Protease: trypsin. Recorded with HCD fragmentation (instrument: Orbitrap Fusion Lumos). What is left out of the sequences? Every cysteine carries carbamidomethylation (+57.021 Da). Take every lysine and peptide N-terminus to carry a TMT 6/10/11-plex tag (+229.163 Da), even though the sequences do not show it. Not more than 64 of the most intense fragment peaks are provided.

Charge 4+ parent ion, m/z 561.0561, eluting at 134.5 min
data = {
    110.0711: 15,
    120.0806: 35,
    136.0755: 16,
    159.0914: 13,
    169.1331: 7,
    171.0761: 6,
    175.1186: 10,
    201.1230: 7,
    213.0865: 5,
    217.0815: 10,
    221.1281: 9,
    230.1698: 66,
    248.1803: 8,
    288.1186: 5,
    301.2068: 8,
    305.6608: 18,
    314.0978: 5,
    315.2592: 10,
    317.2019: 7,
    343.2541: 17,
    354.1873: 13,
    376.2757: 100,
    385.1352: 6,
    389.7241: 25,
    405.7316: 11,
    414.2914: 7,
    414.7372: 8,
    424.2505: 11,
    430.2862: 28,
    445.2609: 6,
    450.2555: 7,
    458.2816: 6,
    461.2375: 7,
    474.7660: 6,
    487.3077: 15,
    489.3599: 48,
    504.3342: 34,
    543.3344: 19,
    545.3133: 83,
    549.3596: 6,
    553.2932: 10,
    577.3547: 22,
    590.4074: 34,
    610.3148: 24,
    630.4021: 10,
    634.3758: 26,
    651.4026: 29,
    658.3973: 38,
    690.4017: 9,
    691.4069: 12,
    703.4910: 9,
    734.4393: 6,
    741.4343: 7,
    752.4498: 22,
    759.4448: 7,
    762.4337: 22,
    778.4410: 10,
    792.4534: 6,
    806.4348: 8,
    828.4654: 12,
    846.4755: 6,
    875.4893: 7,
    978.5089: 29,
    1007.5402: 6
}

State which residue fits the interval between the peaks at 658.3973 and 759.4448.
Spacing 101.0475 -> threonine (T), residue mass 101.0477.

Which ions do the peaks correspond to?
376.2757 y1+ +K, 504.3342 y2+ +Q, 651.4026 y3+ +F, 752.4498 y4+ +T, 317.2019 b1+ +S, 430.2862 b2+ +I, 545.3133 b3+ +D, 658.3973 b4+ +I, 759.4448 b5+ +T, 846.4755 b6+ +S, 487.3077 y2-NH3+, 634.3758 y3-NH3+, 734.4393 y4-H2O+, 741.4343 b5-H2O+, 828.4654 b6-H2O+, 630.4021 a4+, 201.1230 int. VT, 217.0815 int. SE, 288.1186 int. SEA, 120.0806 immonium F, 230.1698 whole tag

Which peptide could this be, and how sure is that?
SIDITSAADSEAVTFQK (99%)

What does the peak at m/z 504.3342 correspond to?
The ion y2+ accounts for m/z 504.3342: the last 2 residues (QK), charge 1+.

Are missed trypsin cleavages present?
No missed cleavages.

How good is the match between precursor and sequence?
Calculated m/z: 561.0558; error: +0.5 ppm.